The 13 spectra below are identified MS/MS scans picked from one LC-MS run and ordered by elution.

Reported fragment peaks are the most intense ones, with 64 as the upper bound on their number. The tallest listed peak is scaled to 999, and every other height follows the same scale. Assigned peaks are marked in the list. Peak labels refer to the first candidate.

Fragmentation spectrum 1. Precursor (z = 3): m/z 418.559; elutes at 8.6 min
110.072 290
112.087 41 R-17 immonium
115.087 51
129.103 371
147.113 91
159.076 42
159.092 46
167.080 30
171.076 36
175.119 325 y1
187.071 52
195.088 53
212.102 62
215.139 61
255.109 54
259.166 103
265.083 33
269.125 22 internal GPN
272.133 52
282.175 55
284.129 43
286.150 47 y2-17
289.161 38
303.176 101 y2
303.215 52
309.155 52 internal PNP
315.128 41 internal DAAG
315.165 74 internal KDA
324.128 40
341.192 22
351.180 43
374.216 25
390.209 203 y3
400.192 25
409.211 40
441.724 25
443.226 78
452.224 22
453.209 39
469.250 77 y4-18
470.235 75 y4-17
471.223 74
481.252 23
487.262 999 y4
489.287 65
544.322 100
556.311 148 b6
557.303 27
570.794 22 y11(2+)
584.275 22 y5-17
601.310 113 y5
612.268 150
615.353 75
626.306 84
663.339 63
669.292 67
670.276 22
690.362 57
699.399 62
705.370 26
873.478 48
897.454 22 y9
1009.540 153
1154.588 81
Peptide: IKDAAGPNPSQR
Confidence: very high
Formula: C52H88N18O18 | Protein's organism: Apis mellifera | Residues whose order the peaks leave open: K2-D3, A4-G6

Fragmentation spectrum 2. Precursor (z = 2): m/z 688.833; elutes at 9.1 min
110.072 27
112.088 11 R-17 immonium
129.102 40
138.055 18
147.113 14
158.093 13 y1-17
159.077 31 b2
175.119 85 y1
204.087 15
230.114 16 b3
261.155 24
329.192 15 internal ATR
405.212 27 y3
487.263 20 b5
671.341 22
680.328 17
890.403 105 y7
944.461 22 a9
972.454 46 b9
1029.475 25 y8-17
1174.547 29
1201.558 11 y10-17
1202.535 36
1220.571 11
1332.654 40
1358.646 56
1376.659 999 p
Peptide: SAATRPMQETER
Confidence: high
Formula: C54H93N19O21S | Protein's organism: Apis mellifera | Residues whose order the peaks leave open: S1-A2, T4-R5, P6-E9, T10-E11

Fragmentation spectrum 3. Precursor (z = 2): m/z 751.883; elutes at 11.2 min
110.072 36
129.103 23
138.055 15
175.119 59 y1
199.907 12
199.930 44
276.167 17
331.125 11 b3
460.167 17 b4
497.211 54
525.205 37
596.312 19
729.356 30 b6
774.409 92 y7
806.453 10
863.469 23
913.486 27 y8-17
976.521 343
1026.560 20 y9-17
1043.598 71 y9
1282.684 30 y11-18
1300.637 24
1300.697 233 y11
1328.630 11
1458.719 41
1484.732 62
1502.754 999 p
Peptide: SDQEIRPNTSTVR
Confidence: high
Formula: C60H103N21O24 | Protein's organism: Apis mellifera | Residues whose order the peaks leave open: S1-D2, I5-R6, P7-V12

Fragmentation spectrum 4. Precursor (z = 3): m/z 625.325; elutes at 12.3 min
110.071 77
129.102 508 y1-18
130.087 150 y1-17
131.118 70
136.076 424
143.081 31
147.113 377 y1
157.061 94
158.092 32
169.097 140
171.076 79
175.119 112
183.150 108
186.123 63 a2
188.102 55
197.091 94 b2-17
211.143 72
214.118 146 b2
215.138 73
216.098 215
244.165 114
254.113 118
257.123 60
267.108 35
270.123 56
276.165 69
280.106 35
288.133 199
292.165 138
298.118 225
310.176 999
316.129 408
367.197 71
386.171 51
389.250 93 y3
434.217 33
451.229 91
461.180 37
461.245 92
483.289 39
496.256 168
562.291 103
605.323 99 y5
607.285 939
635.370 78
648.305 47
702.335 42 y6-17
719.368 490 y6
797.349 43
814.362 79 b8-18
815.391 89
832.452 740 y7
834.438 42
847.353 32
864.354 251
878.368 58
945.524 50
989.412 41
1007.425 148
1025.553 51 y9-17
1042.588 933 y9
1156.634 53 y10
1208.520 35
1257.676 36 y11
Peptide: VNTNTSTNPIINSENKK
Confidence: very high
Formula: C77H132N24O30 | Protein's organism: Apis mellifera | Residues whose order the peaks leave open: V1-N2, T3-S6, P9-I10, S13-E14, N15-K16

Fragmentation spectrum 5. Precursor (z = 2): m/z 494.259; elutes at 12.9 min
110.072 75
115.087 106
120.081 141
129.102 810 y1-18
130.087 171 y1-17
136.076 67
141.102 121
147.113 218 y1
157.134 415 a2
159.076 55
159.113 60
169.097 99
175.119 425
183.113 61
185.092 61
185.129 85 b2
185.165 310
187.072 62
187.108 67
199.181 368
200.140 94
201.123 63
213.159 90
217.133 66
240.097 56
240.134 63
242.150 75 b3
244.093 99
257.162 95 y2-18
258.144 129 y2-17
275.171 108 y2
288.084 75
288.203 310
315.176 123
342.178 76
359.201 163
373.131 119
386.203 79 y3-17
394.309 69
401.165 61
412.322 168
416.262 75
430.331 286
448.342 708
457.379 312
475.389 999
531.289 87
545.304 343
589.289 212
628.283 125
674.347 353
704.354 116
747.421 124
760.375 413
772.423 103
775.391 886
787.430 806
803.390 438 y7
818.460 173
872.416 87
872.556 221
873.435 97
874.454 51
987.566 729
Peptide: ALGDDLQQK
Confidence: high
Formula: C41H70N12O16 | Protein's organism: Apis mellifera | Residues whose order the peaks leave open: A1-L2, D4-Q7

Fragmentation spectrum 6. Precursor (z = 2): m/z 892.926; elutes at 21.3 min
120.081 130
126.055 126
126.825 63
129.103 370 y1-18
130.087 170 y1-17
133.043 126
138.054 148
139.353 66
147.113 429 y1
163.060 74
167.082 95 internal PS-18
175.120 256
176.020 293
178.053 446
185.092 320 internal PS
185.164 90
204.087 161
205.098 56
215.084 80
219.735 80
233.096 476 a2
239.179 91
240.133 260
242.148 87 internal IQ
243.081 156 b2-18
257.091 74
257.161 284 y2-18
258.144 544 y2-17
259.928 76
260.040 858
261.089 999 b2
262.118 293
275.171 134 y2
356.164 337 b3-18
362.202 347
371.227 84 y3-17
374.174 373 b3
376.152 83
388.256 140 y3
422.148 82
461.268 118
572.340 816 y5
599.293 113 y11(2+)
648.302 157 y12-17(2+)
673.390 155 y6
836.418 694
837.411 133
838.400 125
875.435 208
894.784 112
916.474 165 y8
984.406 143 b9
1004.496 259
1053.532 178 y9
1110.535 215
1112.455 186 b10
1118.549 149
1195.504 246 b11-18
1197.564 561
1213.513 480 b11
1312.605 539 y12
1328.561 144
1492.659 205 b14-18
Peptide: EMLVDSGHDQTPSIQK
Confidence: very high
Formula: C74H121N21O28S | Protein's organism: Apis mellifera | Residues whose order the peaks leave open: E1-M2, S6-G7, P12-S13

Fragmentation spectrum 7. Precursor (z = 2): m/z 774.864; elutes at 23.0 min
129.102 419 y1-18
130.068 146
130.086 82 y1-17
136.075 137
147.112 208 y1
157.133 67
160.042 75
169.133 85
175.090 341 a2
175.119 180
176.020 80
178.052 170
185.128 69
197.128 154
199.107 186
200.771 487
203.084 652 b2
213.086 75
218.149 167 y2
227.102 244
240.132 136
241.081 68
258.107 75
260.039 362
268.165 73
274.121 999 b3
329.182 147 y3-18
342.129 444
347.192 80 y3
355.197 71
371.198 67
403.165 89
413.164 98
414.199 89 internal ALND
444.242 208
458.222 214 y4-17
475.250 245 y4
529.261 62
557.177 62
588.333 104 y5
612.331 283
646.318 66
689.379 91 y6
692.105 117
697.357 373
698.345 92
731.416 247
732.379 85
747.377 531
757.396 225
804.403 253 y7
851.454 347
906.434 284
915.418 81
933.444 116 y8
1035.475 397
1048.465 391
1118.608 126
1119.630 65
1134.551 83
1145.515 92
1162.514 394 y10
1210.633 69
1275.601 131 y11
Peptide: MAALNDEDTIQEAK
Confidence: very high
Formula: C63H105N17O26S | Protein's organism: Apis mellifera | Residues whose order the peaks leave open: M1-A2, N5-D6

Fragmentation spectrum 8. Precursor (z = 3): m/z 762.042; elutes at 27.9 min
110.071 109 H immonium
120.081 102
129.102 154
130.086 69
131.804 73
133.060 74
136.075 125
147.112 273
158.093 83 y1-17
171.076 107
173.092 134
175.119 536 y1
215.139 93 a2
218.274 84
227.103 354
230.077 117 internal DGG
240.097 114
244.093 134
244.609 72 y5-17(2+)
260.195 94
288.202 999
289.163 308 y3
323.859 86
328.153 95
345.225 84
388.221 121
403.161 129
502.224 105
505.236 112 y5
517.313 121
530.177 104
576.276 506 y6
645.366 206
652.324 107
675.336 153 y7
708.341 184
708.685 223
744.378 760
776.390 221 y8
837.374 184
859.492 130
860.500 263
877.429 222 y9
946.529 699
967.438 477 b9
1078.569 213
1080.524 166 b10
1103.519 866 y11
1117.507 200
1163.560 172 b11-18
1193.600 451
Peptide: LEGVHNSTEITPETTVATDGGR
Confidence: high
Formula: C94H154N28O38 | Protein's organism: Apis mellifera | Residues whose order the peaks leave open: L1-E9, P12-E13, T18-D19

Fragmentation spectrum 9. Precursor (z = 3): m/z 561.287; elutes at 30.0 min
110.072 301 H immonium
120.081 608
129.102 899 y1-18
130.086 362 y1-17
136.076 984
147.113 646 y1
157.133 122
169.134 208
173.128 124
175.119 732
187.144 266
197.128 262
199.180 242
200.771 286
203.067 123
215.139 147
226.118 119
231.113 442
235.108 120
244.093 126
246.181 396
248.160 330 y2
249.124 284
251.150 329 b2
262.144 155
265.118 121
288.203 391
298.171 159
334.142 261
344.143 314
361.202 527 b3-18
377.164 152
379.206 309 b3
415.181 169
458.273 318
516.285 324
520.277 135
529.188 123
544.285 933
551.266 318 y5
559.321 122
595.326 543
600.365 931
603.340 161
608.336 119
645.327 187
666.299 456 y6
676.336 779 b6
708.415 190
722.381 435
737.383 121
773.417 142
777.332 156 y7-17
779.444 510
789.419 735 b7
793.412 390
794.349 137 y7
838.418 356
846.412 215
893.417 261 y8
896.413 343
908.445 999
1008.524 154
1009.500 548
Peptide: HLQPEALVQDTSDTK
Confidence: very high
Formula: C71H116N20O27 | Protein's organism: Apis mellifera | Residues whose order the peaks leave open: H1-L2, P4-A6, T11-D13

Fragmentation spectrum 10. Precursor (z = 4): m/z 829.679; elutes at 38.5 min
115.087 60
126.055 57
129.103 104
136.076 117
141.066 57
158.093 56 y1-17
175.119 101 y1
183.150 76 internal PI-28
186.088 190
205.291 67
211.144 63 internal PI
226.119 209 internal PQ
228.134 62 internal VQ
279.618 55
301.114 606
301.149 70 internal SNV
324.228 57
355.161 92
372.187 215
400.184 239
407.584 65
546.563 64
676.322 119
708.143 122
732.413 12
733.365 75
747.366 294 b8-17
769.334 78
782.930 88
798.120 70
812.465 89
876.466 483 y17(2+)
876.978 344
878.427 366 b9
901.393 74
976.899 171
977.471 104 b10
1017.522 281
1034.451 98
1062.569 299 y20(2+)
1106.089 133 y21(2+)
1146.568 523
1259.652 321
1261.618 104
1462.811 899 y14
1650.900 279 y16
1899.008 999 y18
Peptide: KTTATSSSNVQSPQFTSTPIGQRPGSPLSPTR
Confidence: high
Formula: C140H231N43O50 | Protein's organism: Apis mellifera | Residues whose order the peaks leave open: K1-N9, P13-Q14, S17-T18, P19-T31
Looks chimeric with: ANDVIEGNIDVEDKK/2 at m/z 829.91, with b2 186.088, b3 301.114, b4 400.184, y9 1017.522, y10 1146.568, y11 1259.652

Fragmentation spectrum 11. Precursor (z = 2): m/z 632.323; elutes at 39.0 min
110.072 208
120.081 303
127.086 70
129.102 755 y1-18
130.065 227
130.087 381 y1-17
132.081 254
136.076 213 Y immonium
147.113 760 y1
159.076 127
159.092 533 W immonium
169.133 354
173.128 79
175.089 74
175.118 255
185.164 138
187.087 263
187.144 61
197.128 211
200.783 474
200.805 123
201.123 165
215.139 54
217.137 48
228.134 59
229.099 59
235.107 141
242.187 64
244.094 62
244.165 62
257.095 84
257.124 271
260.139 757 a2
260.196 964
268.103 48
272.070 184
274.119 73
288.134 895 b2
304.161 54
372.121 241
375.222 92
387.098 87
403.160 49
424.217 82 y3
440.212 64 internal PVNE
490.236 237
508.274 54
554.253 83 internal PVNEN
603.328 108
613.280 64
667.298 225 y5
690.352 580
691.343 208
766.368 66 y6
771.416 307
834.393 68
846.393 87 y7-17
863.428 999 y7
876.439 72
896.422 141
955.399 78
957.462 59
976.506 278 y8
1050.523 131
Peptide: TWLPVNENYK
Confidence: very high
Formula: C59H86N14O17 | Protein's organism: Apis mellifera | Residues whose order the peaks leave open: T1-W2, N6-E7, N8-Y9

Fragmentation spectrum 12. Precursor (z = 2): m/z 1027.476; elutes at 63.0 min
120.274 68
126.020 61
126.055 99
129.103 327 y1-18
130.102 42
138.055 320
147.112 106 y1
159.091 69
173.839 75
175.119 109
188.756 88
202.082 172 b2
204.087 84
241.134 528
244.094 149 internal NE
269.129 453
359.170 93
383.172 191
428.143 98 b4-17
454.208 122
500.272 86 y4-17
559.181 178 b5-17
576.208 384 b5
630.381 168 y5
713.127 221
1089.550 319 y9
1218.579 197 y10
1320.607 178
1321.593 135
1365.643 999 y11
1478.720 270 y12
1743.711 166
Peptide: SNENMIFENESELQEIK
Confidence: high
Formula: C86H136N22O34S | Protein's organism: Apis mellifera | Residues whose order the peaks leave open: S1-N2, E3-M5, N9-E12, L13-I16

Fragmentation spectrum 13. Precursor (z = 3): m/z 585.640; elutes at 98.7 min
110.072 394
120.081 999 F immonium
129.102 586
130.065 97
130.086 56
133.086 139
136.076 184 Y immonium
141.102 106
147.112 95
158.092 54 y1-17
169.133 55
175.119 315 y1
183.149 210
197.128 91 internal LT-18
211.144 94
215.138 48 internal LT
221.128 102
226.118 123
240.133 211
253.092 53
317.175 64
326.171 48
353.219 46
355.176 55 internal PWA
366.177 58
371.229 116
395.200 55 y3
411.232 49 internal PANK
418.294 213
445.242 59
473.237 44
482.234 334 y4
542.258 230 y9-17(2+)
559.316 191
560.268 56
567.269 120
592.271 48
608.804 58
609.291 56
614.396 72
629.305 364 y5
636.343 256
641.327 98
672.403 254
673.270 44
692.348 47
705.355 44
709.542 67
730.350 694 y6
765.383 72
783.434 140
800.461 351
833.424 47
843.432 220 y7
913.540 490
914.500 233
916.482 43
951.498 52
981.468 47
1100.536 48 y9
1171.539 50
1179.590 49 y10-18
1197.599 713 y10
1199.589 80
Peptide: FPANKPWALTFSYGR
Confidence: very high
Formula: C85H119N21O20 | Protein's organism: Apis mellifera | Residues whose order the peaks leave open: F1-K5, W7-A8, Y13-G14

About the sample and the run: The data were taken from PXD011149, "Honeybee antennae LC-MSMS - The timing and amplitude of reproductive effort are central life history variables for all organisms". Taxonomy: Apis mellifera. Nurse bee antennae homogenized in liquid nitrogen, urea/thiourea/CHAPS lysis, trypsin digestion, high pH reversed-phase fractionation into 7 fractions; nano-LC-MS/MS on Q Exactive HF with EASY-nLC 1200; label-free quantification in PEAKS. The proteins underwent trypsin digestion.